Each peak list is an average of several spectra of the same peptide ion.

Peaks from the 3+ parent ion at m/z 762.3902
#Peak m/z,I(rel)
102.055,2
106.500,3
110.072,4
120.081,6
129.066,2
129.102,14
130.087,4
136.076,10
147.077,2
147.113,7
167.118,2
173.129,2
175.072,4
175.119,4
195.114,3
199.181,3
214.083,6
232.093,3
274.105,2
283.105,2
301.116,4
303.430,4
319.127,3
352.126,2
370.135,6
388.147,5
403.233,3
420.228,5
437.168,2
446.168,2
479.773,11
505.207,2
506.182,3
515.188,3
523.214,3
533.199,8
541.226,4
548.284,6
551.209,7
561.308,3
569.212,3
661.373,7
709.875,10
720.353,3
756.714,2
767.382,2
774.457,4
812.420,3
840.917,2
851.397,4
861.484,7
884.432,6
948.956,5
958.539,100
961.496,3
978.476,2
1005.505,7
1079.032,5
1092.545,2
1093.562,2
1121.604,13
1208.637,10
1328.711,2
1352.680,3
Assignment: KFLESFDGPVVFSVESEGRR
Estimated probability: 90%
Mods: none; Monoisotopic mass: 2284.1488 Da; Matched intensity: 14%; Cleavages seen: 8 of 19; Stretches of unproven order: G8-R19
Ions assigned: y1 at 175.119; y13++ at 709.875; y14++ at 767.382; y15++ at 840.917; y16++ at 884.432; y17++ at 948.956; y18++ at 1005.505; y19++ at 1079.032; p-NH3+++ at 756.714; immonium E at 102.055; immonium F at 120.081

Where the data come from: The sample analysed here came from Escherichia coli. The data were collected using HCD fragmentation.